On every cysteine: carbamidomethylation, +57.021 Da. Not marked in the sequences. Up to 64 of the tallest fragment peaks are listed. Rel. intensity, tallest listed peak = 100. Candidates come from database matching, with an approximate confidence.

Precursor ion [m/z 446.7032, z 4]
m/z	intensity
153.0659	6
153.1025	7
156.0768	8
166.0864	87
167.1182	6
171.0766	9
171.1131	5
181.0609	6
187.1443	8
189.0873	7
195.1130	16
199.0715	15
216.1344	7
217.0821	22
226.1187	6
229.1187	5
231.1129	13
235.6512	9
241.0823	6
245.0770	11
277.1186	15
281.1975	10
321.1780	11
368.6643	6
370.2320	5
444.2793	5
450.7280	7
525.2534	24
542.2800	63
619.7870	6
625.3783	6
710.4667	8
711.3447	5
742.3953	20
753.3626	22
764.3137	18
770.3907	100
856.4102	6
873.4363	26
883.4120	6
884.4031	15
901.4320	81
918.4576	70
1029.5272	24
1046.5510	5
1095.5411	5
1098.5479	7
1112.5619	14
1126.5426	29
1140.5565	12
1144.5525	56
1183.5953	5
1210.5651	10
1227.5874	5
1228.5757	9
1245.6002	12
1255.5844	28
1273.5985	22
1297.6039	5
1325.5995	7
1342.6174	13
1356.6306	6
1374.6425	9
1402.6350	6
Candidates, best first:
1. RGRGDVEMKDEESEF: 99%
Molecular formula: C72H114N22O29S
Mass error: -0.3 ppm
Backbone bonds with an ion: 10 of 14
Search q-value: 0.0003
Source protein: WD_REPEATS_REGION domain-containing protein (pwp-1, Q9NAQ2)
Protein positions: 65-79
Species: Caenorhabditis elegans
Observed mass: 1782.784 Da
Residues whose order the peaks leave open: R1-R3, G4-D5, S13-E14
What each peak is:
- 166.0864: y(1)
- 189.0873: internal ES-28
- 199.0715: internal ES-18
- 217.0821: internal ES
- 229.1187: internal VE
- 245.0770: internal DE
- 277.1186: y(2)-18
- 321.1780: b(6)^2
- 370.2320: b(3)
- 525.2534: b(5)-17
- 542.2800: b(5)
- 742.3953: a(7)
- 753.3626: b(7)-17
- 770.3907: b(7)
- 873.4363: a(8)
- 884.4031: b(8)-17
- 901.4320: b(8)
- 1029.5272: b(9)
- 1126.5426: b(10)-18
- 1144.5525: b(10)
- 1245.6002: a(11)
- 1255.5844: b(11)-18
- 1273.5985: b(11)
- 1374.6425: a(12)
- 1402.6350: b(12)

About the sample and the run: Sample: Caenorhabditis elegans. Protein digestion was performed with chymotrypsin.